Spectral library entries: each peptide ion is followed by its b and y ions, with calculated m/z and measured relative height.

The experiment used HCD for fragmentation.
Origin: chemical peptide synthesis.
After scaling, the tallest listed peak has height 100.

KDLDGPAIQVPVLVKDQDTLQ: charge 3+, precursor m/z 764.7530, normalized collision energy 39
(147.076 : 100) [y1],(244.129 : 11) [b2],(260.160 : 20) [y2],(357.213 : 24) [b3],(472.240 : 5) [b4],(697.352 : 11) [b7],(810.436 : 4) [b8],(938.494 : 4) [b9],
(946.484 : 7) [y8],(1037.563 : 3) [b10],(1059.568 : 6) [y9]

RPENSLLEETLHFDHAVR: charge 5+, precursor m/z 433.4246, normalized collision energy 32
(175.119 : 52) [y1],(241.645 : 13) [y4²⁺],(254.161 : 35) [b2],(274.187 : 10) [y2],(299.159 : 9) [y5²⁺],(345.224 : 31) [y3],(372.693 : 12) [y6²⁺],(383.204 : 26) [b3],
(441.222 : 90) [y7²⁺],(482.283 : 61) [y4],(497.247 : 53) [b4],(497.764 : 19) [y8²⁺],(548.288 : 35) [y9²⁺],(556.290 : 44) [y14³⁺],(584.279 : 100) [b5],(585.293 : 40) [b10²⁺],
(597.310 : 33) [y5],(612.810 : 53) [y10²⁺],(677.331 : 56) [y11²⁺],(697.363 : 27) [b6],(744.379 : 62) [y6],(881.438 : 32) [y7]

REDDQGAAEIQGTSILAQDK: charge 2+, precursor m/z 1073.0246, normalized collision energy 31
(147.113 : 19) [y1],(262.140 : 35) [y2],(286.151 : 10) [b2],(390.198 : 33) [y3],(401.178 : 36) [b3],(461.235 : 100) [y4],(516.205 : 97) [b4],(543.247 : 15) [b10²⁺],
(574.320 : 63) [y5],(607.276 : 12) [b11²⁺],(635.787 : 11) [b12²⁺],(644.263 : 8) [b5],(686.310 : 8) [b13²⁺],(687.404 : 14) [y6],(701.285 : 10) [b6],(729.826 : 11) [b14²⁺],
(772.322 : 22) [b7],(774.436 : 26) [y7],(786.368 : 8) [b15²⁺],(843.359 : 35) [b8],(875.483 : 8) [y8],(932.505 : 39) [y9],(972.402 : 77) [b9],(999.972 : 12) [b19²⁺],
(1060.563 : 16) [y10],(1085.486 : 63) [b10],(1173.647 : 22) [y11],(1213.544 : 53) [b11],(1270.566 : 15) [b12],(1371.614 : 21) [b13],(1458.646 : 19) [b14],(1571.730 : 42) [b15],
(1629.844 : 14) [y16],(1684.814 : 54) [b16],(1744.871 : 14) [y17],(1755.851 : 43) [b17],(1883.909 : 18) [b18]

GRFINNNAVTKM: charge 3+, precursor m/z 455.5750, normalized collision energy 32
(150.058 : 49) [y1],(214.130 : 25) [b2],(278.153 : 94) [y2],(361.198 : 47) [b3],(379.201 : 100) [y3],(444.228 : 31) [b8²⁺],(474.282 : 56) [b4],(478.269 : 57) [y4],
(549.307 : 42) [y5],(588.325 : 80) [b5],(702.368 : 89) [b6],(816.411 : 28) [b7]

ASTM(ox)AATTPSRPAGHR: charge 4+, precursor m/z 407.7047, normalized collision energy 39
(159.076 : 5) [b2],(175.119 : 76) [y1],(293.163 : 6) [y8³⁺],(390.715 : 25) [y7²⁺],(407.159 : 7) [b4],(439.241 : 100) [y8²⁺],(440.236 : 17) [y4],(478.197 : 6) [b5],
(489.765 : 10) [y9²⁺],(537.289 : 52) [y5],(540.289 : 12) [y10²⁺],(575.807 : 7) [y11²⁺],(611.326 : 5) [y12²⁺]